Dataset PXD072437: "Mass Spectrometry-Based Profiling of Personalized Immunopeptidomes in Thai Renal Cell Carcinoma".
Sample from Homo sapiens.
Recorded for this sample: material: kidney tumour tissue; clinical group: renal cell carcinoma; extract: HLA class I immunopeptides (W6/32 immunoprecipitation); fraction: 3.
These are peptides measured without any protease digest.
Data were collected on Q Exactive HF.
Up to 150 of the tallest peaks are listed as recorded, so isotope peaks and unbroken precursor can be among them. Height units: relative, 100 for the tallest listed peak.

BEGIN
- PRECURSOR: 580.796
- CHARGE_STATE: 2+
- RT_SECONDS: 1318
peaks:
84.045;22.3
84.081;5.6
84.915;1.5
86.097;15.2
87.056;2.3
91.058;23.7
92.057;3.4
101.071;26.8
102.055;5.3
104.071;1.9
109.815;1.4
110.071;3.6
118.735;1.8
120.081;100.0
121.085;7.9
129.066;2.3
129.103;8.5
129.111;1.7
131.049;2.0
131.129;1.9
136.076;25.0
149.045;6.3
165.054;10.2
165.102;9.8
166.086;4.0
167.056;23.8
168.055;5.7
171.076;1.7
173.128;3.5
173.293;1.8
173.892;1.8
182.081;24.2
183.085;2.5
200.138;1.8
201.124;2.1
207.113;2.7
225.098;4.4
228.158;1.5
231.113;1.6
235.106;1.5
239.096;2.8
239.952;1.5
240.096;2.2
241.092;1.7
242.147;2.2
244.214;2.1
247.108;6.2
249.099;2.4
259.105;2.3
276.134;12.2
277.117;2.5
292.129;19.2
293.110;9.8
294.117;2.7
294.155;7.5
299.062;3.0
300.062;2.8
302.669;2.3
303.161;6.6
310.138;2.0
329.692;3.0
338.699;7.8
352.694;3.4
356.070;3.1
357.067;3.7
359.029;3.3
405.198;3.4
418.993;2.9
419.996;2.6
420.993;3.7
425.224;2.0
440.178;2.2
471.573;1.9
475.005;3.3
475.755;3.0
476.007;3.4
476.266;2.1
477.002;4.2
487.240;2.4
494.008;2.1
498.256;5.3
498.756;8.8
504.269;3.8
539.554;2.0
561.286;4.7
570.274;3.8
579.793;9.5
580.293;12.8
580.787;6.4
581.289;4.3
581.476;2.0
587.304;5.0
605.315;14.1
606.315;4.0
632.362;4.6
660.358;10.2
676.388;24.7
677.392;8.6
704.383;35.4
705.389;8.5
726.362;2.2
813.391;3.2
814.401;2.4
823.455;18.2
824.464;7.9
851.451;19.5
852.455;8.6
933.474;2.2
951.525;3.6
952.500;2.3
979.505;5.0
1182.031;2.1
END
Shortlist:
1. (-17.03)-QHRVTVFQY (confident, 99%)
Theoretical neutral mass: 1159.5774 Da
Share of listed intensity explained: 58%
Bond coverage: 7 of 8
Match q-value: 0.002
Protein match: Long-chain fatty acid transport protein 3 (SLC27A3, Q5K4L6)
Measured neutral mass: 1159.577 Da
Residues whose order the peaks leave open: Q1-H2
Peak assignments: 182.081: y1, 310.138: y2, 249.099: b2, 405.198: b3, 504.269: b4, 605.315: b5, 303.161: b5 2+, 704.383: b6, 352.694: b6 2+, 851.451: b7, 979.505: b8, 292.129: y2-H2O, 293.110: y2-NH3, 440.178: y3-NH3, 487.240: b4-NH3, 587.304: b5-H2O, 294.155: b5-H2O 2+, 84.045: a1, 676.388: a6, 823.455: a7, 173.128: internal VT-CO, 201.124: internal VT, 276.134: internal FQ, 101.071: immonium Q, 110.071: immonium H, 120.081: immonium F, 136.076: immonium Y, 121.085: immonium F iso1, 183.085: y1 iso1, 294.117: y2-NH3 iso1, 606.315: b5 iso1, 677.392: a6 iso1, 705.389: b6 iso1, 824.464: a7 iso1, 852.455: b7 iso1